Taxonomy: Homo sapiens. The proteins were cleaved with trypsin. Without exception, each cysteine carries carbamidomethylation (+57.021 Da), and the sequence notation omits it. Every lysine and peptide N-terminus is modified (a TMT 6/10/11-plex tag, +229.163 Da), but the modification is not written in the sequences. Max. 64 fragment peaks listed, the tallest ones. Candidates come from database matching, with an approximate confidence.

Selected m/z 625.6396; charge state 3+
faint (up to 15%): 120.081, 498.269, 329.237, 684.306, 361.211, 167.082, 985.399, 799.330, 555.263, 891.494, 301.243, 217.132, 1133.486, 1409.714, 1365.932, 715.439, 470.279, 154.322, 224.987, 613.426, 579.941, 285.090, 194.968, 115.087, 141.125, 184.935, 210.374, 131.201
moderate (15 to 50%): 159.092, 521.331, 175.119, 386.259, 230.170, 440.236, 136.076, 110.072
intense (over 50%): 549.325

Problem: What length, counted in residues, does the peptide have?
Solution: 13 residues.

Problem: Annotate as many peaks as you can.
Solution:
110.072 H immonium
120.081 F immonium
136.076 Y immonium
159.092 W immonium
175.119 y1
230.170 whole tag
301.243 a1
329.237 b1
386.259 b2
440.236 y3
521.331 a3
549.325 b3
555.263 y4
684.306 y5
799.330 y6
985.399 y7

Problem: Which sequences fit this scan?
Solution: VGYPPFWDEDQHR
Posterior probability: 99%

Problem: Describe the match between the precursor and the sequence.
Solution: Theoretical m/z = 625.6390, thus error = +1.0 ppm.